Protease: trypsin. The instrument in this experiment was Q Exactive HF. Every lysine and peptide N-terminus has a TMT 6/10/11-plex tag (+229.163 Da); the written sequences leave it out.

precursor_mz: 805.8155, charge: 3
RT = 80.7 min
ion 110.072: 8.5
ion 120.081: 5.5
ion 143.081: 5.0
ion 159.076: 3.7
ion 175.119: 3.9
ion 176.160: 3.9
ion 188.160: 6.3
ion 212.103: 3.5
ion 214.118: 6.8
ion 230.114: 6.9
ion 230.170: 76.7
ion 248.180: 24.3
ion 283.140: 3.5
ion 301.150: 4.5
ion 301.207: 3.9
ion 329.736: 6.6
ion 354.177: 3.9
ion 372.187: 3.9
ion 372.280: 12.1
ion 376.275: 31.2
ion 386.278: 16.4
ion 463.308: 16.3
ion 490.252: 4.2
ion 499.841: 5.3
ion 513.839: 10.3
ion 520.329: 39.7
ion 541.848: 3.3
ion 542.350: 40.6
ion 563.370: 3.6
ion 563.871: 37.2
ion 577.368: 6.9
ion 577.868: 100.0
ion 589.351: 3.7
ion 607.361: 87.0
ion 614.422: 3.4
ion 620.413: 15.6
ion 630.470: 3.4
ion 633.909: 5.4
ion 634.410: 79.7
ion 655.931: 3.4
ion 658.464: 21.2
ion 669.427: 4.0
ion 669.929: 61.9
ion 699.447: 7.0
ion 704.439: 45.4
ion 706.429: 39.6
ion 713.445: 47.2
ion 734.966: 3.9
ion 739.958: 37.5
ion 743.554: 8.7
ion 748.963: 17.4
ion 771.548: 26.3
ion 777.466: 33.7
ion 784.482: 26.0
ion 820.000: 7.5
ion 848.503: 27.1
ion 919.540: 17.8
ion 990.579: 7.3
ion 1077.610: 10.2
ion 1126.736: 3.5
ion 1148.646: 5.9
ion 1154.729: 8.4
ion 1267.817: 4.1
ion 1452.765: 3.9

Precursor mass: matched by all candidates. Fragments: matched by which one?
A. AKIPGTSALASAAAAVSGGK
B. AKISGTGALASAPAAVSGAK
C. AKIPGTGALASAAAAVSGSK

Answer: C
Matching b and y ions: 8 for A, 6 for B and 27 for C.

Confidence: near certain, 99%
Ions assigned: 143.08 [internal AA]; 159.08 [internal GT]; 212.10 [internal TGA-H2O]; 214.12 [internal AAA]; 230.11 [internal TGA]; 230.17 [tag ion]; 301.15 [internal ASAA]; 301.21 [b1]; 329.74 [b2 2+]; 376.28 [y1]; 386.28 [b3 2+]; 463.31 [y2]; 513.84 [b6 2+]; 520.33 [y3]; 542.35 [b7 2+]; 577.87 [b8 2+]; 589.35 [y4-H2O]; 607.36 [y4]; 630.47 [a2]; 634.41 [b9 2+]; 658.46 [b2]; 669.93 [b10 2+]; 704.44 [b11-H2O 2+]; 706.43 [y5]; 713.45 [b11 2+]; 739.96 [b12-H2O 2+]; 743.55 [a3]; 748.96 [b12 2+]; 771.55 [b3]; 777.47 [y6]; 784.48 [b13 2+]; 820.00 [b14 2+]; 848.50 [y7]; 919.54 [y8]; 990.58 [y9]; 1077.61 [y10]; 1126.74 [a8]; 1148.65 [y11]; 1154.73 [b8]; 1267.82 [b9]